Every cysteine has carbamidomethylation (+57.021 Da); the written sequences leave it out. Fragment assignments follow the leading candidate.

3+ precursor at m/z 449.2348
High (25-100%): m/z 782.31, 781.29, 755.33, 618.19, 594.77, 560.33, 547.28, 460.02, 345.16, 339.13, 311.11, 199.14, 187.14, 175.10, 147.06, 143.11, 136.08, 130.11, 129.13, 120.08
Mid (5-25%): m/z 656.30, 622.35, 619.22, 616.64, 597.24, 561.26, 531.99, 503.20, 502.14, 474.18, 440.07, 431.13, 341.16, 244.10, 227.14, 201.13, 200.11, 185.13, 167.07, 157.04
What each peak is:
* 175.10 = y1 +R
* 345.16 = y3 +AV
* 547.28 = y5 +SD
* 618.19 = y6 +A
* 781.29 = y7 +Y
* 531.99 = y10^2+ +SGH
* 560.33 = y11^2+ +G
* 616.64 = y12^2+ +I
* 227.14 = b2 +LI
* 157.04 = y1-18
* 199.14 = a2
* 460.02 = y4 or y8^2+
* 136.08 = imm. Y
* 619.22 = y6 iso1
* 782.31 = y7 iso1
Suggested sequence: LIGSGHYASDAVR - confident
Modified residues: none
Chemical formula: C58H92N18O19
Mass error: +2.9 ppm
Matched intensity: 47%
Protein's organism: Exaiptasia diaphana
Residues whose order the peaks leave open: S4-H6, S9-D10, A11-V12

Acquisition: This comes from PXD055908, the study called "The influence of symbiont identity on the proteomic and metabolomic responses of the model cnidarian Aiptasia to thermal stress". Species sampled: Exaiptasia diaphana. Sample conditions: material: host tissue fraction (symbionts removed). Proteolysis was carried out with trypsin. Instrument used: Orbitrap Fusion Lumos. Fragmentation used: HCD. Fragments were measured at unit resolution, so match them within 0.5 m/z.